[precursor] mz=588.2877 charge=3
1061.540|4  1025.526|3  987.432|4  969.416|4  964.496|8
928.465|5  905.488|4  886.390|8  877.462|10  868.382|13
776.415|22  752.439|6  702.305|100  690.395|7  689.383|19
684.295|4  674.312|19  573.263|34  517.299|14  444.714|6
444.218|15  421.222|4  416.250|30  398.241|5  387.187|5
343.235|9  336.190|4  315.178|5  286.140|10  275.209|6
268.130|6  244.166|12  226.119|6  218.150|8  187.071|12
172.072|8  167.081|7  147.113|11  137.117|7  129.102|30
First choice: RSAEEEPSTSTATPTAK
Est. probability: 99%
Molecular formula: C71H119N21O31
Calculated monoisotopic mass: 1761.8381 Da
Error: +1.8 ppm
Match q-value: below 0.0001
Protein: RING-type E3 ubiquitin-protein ligase PPIL2 (Ppil2, Q9D787)
Location: 492-508
Protein's organism: Mus musculus
Labelled peaks: {"y1-H2O+": 129.102, "y1+": 147.113, "y2+": 218.150, "internal PST-H2O": 268.130, "internal PST": 286.140, "b3+": 315.178, "y7-H2O++": 336.190, "y4-H2O+": 398.241, "y4+": 416.250, "b4+": 444.218, "y5+": 517.299, "b5+": 573.263, "a6+": 674.312, "b6-H2O+": 684.295, "y7+": 689.383, "b6+": 702.305, "y8+": 776.415, "b8-H2O+": 868.382, "y9+": 877.462, "b8+": 886.390, "y10+": 964.496, "b9+": 987.432, "y11+": 1061.540}

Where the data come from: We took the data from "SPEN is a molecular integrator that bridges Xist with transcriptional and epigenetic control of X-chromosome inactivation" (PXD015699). Source species: Mus musculus. The sample: material: nuclear extract; extract: GFP-trap immunoprecipitate. The proteins were cleaved with trypsin. Instrument: Q Exactive HF-X, HCD.